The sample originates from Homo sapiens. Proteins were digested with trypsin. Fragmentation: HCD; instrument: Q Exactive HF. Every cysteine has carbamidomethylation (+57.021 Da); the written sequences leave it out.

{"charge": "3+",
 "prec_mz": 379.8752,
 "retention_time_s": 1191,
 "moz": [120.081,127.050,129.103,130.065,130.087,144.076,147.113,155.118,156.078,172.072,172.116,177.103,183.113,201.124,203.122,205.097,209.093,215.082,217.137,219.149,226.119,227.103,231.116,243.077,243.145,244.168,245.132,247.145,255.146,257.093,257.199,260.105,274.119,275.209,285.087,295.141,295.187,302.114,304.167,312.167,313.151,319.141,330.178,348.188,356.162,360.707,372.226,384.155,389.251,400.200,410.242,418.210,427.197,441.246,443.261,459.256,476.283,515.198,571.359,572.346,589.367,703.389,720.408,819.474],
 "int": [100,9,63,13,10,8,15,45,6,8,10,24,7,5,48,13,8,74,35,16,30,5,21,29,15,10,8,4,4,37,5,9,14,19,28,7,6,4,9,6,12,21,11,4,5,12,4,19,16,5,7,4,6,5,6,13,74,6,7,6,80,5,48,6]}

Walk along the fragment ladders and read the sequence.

Precursor (3+) at m/z 379.8752: neutral mass 1136.604 Da.

y ions, from the C-terminus, starting at water plus a proton (19.018):
y1 147.113: +128.095 = K
y2 275.209: +128.096 = K
y3 389.251: +114.042 = N
y4 476.283: +87.032 = S
y5 589.367: +113.084 = L/I
y6 720.408: +131.041 = M
y7 819.474: +99.066 = V
Step from the final y ion to the whole peptide (MH+): 318.14 = residues not identified by this step

b ladder, read from the N-terminal end, beginning with a proton (1.007):
b2 172.072: +171.065 = maybe G + N; order not shown
b3 319.141: +147.069 = F
b4 418.210: +99.069 = V

The steps fix [171.065 Da]FVMLSNKK, where a mass stands for residues that they leave open. Mass does not tell L from I, so L stands for either.

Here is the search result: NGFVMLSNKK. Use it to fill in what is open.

- NG: calculated 171.064, observed 171.065
Total: 1136.601 Da calculated, 1136.604 Da from the precursor.

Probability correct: 0.99
Explained peaks: 120.081 imm. F, 129.103 y1-H2O, 130.087 y1-NH3, 144.076 a2, 147.113 y1, 172.072 b2, 177.103 internal-GF-CO, 183.113 internal-LS-H2O, 201.124 internal-LS, 203.122 internal-VM-CO, 205.097 internal-GF, 217.137 internal-ML-CO, 219.149 internal-FV-CO, 231.116 internal-VM, 243.145 internal-NK, 245.132 internal-ML, 247.145 internal-FV, 257.199 y2-H2O, 275.209 y2, 295.187 y5 2+, 302.114 b3-NH3, 304.167 internal-GFV, 312.167 internal-SNK-H2O, 319.141 b3, 330.178 internal-SNK, 360.707 y6 2+, 372.226 y3-NH3, 389.251 y3, 400.200 b4-H2O, 410.242 y7 2+, 418.210 b4, 443.261 internal-LSNK, 459.256 y4-NH3, 476.283 y4, 571.359 y5-H2O, 572.346 y5-NH3, 589.367 y5, 720.408 y6, 819.474 y7